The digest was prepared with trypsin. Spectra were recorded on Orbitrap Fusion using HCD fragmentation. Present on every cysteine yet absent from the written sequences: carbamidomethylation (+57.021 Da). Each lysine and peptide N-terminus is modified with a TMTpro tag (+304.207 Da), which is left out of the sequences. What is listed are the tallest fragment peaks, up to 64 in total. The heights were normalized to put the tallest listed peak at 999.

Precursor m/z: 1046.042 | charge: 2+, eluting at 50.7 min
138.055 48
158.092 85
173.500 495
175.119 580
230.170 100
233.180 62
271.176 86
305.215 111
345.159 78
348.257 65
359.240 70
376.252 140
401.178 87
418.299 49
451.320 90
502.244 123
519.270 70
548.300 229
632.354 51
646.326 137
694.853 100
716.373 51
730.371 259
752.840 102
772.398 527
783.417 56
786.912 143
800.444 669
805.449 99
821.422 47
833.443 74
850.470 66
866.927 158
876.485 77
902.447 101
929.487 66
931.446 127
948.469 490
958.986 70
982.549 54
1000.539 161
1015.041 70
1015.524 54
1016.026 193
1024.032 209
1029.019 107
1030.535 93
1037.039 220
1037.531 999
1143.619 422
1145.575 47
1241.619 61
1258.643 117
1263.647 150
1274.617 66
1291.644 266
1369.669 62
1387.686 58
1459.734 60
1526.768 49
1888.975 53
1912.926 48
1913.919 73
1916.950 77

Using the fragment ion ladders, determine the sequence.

The precursor m/z of 1046.042 at charge 2+ translates to a neutral mass of 2090.069 Da.

We read the y series from the C-terminus, starting from water plus a proton (19.018):
y1 175.119: +156.101 = R
y3 359.240: +184.121 = a gap that could be A + L/I
y4 519.270: +160.030 = C(+57.02)
y5 632.354: +113.084 = L/I
y7 800.444: +168.090 = a gap that could be A + P
y8 929.487: +129.043 = E
y9 1030.535: +101.048 = T
y10 1143.619: +113.084 = L/I
y11 1258.643: +115.024 = D
y12 1387.686: +129.043 = E
End of the y ladder to MH+: 703.39 = a gap, not read here

b ladder (N-terminus first), start = proton (1.007):
b1 376.252: +375.245 = A with the terminal +304.21
b3 548.300: +172.048 = a gap that could be D + G
b5 833.443: +285.143 = a gap that could be E + R, or V + W
b6 948.469: +115.026 = D
b? 1291.644: +343.175 = a gap, not read here
b? 1459.734: +168.090 = a gap that could be A + P

Between the cleavages of b 548.300 and y 1387.686, by the precursor mass: 156.10 = R

Combined: A[gap 172.048]REDLTE[gap 168.090]LC[gap 184.121]R. These steps give only the mass of each gap. Read L as L or I.

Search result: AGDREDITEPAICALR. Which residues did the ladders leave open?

Gap 172.048 -> GD (172.048)
Gap 168.090 -> PA (168.090)
Gap 184.121 -> AL (184.121)
The whole peptide comes to 2090.075 Da, against 2090.069 measured.

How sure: 99%
Explained peaks: 158.092 -> y1-NH3, 175.119 -> y1, 271.176 -> y2-NH3, 305.215 -> intact tag, 345.159 -> int. AIC, 348.257 -> a1, 359.240 -> y3, 376.252 -> b1, 401.178 -> int. DRE, 502.244 -> y4-NH3, 519.270 -> y4, 548.300 -> b3, 632.354 -> y5, 646.326 -> b9²⁺, 694.853 -> b10²⁺, 730.371 -> b11²⁺, 772.398 -> y13²⁺, 783.417 -> y7-NH3, 786.912 -> b12²⁺, 800.444 -> y7, 805.449 -> a5, 833.443 -> b5, 866.927 -> b13²⁺, 902.447 -> b14²⁺, 929.487 -> y8, 931.446 -> b6-NH3, 948.469 -> b6, 958.986 -> b15²⁺, 1030.535 -> y9, 1037.039 -> precursor-H2O²⁺, 1037.531 -> precursor-NH3²⁺, 1143.619 -> y10, 1145.575 -> b8-NH3, 1241.619 -> y11-NH3, 1258.643 -> y11, 1263.647 -> a9, 1274.617 -> b9-NH3, 1291.644 -> b9, 1369.669 -> y12-H2O, 1387.686 -> y12, 1459.734 -> b11, 1526.768 -> y13-NH3